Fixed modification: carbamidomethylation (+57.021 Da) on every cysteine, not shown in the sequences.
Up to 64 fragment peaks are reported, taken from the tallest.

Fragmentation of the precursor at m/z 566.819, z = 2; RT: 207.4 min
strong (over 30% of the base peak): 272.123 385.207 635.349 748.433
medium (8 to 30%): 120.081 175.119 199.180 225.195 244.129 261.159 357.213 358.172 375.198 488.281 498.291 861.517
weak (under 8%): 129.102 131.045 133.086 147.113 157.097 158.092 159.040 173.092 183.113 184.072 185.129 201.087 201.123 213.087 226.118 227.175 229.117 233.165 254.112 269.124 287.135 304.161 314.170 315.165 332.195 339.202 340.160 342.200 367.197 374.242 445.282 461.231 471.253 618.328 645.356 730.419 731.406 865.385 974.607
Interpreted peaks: y1 +R at 175.119, y2 +E at 304.161, y3 +A at 375.198, y4 +L at 488.281, y5 +F at 635.349, y6 +L at 748.433, y7 +L at 861.517, y8 +L at 974.607, b1 +[Carbamyl]-D at 159.040, b2 +L at 272.123, b3 +L at 385.207, b4 +L at 498.291, b5 +F at 645.356, y1-NH3 at 158.092, y2-NH3 at 287.135, y3-NH3 at 358.172, y4-NH3 at 471.253, y5-NH3 at 618.328, y6-H2O at 730.419, y6-NH3 at 731.406, b2-H2O at 254.112, b3-H2O at 367.197, a1 at 131.045, a2 at 244.129, a3 at 357.213, internal AE-CO at 173.092, internal LA at 185.129, internal LL-CO at 199.180, internal AE at 201.087, internal LL at 227.175, internal LF-CO at 233.165, internal LF at 261.159, internal LAE at 314.170, internal FLA at 332.195, internal LLF at 374.242, internal LFLA at 445.282, Imm-F at 120.081
Possible sequences:
1. [Carbamyl]-DLLLFLAER [almost certain]
Elemental formula: C52H85N13O15 | Explained intensity: 89% | Protein: Coiled-coil domain-containing protein 22 (CCDC22, O60826) | Residues: 99-107 | Observed mass: 1131.623 Da | Residues whose order the peaks leave open: none

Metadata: This sample is of Homo sapiens origin. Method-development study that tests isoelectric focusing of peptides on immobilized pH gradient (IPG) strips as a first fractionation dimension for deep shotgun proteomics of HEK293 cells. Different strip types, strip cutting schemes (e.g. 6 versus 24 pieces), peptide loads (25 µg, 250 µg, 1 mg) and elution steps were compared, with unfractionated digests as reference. Cleaved with trypsin. Fragmentation = HCD.